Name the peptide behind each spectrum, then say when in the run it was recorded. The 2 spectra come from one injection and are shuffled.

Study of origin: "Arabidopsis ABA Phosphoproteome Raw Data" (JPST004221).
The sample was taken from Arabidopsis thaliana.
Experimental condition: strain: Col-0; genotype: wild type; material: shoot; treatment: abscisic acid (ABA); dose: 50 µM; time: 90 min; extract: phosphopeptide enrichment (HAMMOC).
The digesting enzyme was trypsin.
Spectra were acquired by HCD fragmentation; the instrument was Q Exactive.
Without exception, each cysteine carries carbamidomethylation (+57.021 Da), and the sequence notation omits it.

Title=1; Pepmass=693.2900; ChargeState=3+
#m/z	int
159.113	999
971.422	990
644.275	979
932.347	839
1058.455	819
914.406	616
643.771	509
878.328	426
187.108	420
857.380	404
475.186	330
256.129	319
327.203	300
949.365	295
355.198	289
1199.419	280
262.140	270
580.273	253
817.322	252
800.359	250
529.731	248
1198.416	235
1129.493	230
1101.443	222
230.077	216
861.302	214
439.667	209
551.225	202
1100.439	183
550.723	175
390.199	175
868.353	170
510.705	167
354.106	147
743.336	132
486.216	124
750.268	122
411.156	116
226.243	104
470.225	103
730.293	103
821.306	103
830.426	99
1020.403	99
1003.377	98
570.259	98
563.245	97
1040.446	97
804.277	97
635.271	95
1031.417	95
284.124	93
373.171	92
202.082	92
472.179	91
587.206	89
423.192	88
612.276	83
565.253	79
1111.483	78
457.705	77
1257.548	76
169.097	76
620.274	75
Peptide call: DNNQDYAGAASGGGGYW[Trp->Kynurenin]QDK (probable)
Interpreted peaks: {"y9+": 971.42, "b9-NH3+": 932.35, "y10+": 1058.46, "y8+": 914.41, "b8+": 878.33, "y7+": 857.38, "b9+": 949.37, "y2+": 262.14, "y4+": 580.27, "y6+": 800.36, "y10++": 529.73, "y11+": 1129.49, "b2+": 230.08, "b8-NH3+": 861.30, "y3+": 390.20, "y5+": 743.34, "y9++": 486.22, "b6+": 750.27, "b7+": 821.31, "b10+": 1020.40, "b10-NH3+": 1003.38, "y4-NH3+": 563.25, "y10-H2O+": 1040.45, "b7-NH3+": 804.28, "y3-NH3+": 373.17, "a2+": 202.08, "b4+": 472.18, "b5+": 587.21, "y11++": 565.25, "y11-H2O+": 1111.48, "y8++": 457.71, "y13+": 1257.55, "y13-H2O++": 620.27}
Elution time: 50.7 minutes

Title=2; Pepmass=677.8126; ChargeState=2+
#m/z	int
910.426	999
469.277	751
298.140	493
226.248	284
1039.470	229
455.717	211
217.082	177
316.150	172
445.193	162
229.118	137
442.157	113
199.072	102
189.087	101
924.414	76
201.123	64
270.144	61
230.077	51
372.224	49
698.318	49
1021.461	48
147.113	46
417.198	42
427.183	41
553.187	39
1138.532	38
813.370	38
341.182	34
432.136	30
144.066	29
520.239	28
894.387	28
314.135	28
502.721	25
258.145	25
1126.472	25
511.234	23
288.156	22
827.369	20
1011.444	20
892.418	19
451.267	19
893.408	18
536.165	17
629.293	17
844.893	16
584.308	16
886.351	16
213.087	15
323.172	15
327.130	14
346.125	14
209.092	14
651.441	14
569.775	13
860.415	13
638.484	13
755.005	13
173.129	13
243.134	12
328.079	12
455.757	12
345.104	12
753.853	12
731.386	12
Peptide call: DTVEPDNDPPQK (secure)
Interpreted peaks: {"y8+": 910.43, "y4+": 469.28, "b3-H2O+": 298.14, "y9+": 1039.47, "y8++": 455.72, "b2+": 217.08, "b3+": 316.15, "b4+": 445.19, "int VE": 229.12, "int PDND": 442.16, "b2-H2O+": 199.07, "a2+": 189.09, "int TV": 201.12, "int DN": 230.08, "y3+": 372.22, "y9-H2O+": 1021.46, "y1+": 147.11, "a4+": 417.20, "b4-H2O+": 427.18, "y10+": 1138.53, "y7+": 813.37, "y9++": 520.24, "y2-NH3+": 258.15, "y9-H2O++": 511.23, "a3+": 288.16, "y8-H2O+": 892.42, "y4-H2O+": 451.27, "y8-NH3+": 893.41, "y5+": 584.31, "b8+": 886.35, "int PD": 213.09, "int PPQ": 323.17, "int PDN": 327.13, "y10++": 569.78, "int TV-CO": 173.13, "int DND": 345.10}
Elution time: 22.9 minutes